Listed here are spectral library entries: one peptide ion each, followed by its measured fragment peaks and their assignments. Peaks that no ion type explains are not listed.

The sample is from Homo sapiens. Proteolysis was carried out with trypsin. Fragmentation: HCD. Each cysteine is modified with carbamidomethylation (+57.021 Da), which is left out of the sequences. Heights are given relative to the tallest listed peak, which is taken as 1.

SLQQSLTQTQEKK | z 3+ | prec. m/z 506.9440
<peaks>
101.0716 [0.22] = Imm-Q
129.1023 [0.41] = y1-H2O
130.0863 [0.04] = y1-NH3
147.1127 [0.12] = y1
173.1285 [1.00] = a2
201.1238 [0.15] = b2
275.2076 [0.09] = y2
431.7331 [0.04] = y7++
531.7892 [0.04] = y9++
587.3093 [0.08] = y10-NH3++
633.3503 [0.10] = y5
650.8425 [0.17] = y11-H2O++
744.3852 [0.04] = y6-NH3
761.4189 [0.21] = y6
862.4650 [0.21] = y7
975.5576 [0.04] = y8
1062.5651 [0.04] = y9
</peaks>
Probability correct: 99%